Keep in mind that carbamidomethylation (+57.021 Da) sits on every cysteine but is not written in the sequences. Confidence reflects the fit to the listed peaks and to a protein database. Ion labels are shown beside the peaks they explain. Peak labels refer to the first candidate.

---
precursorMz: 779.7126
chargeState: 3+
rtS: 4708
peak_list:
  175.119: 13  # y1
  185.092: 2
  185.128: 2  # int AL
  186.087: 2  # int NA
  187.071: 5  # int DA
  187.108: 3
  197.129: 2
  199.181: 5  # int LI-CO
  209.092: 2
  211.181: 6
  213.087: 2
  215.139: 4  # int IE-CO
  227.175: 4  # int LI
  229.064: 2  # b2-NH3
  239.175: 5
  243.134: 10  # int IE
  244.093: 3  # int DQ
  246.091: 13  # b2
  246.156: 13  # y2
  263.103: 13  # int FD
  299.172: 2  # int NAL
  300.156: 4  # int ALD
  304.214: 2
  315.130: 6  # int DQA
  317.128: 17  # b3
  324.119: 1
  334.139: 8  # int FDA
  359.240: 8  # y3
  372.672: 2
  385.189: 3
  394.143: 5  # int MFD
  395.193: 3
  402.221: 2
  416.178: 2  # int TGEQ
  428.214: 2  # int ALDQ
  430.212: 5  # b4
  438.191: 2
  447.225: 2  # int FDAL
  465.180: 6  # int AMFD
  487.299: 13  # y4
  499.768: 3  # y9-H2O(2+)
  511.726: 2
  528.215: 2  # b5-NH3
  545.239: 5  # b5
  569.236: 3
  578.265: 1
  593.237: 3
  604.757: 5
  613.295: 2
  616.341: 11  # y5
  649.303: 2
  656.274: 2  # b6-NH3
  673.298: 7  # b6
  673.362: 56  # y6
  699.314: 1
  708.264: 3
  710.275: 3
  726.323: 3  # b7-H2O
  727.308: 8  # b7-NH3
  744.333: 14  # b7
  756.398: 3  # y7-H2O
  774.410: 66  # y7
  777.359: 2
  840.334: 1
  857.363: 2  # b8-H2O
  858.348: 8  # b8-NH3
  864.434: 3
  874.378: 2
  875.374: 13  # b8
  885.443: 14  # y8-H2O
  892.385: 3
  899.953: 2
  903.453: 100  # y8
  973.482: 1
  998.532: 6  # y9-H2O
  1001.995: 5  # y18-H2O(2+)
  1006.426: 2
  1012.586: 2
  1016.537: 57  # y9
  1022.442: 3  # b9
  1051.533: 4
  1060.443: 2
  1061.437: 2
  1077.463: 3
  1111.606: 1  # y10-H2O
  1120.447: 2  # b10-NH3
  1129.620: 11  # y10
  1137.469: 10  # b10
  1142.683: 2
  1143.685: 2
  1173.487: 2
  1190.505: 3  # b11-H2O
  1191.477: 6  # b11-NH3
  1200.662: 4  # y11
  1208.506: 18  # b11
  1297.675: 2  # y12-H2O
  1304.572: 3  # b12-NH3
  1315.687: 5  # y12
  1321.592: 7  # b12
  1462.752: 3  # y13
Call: MNALDQAMFDALIETGEQLAR, near certain, 99%
Modifications: none | Theoretical neutral mass: 2336.1141 Da | Backbone bonds with an ion: 19 of 20 | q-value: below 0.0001 | Species: Cupriavidus necator | Observed mass: 2336.116 Da | Stretches of unproven order: M1-N2

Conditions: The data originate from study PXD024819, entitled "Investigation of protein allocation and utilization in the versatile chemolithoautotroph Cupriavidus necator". The sample under study is from Cupriavidus necator H16. Bead-beating lysis in urea/TEAB, DTT reduction, chloroacetamide alkylation, Lys-C and trypsin digestion, SPE cleanup; nanoLC C18 (50 cm) 90 min gradient on Q Exactive HF, data-dependent top-8 acquisition, label-free. Experimental condition: strain: H16 (DSM 428); genome: GCA_000009285.2; material: whole cells; setting: chemostat steady state; medium: minimal medium, ammonium limitation (fructose carbon source); dilution rate: 0.20 per hour. Proteolysis was carried out with trypsin. The measurements used Q Exactive HF as the mass spectrometer and HCD for fragmentation.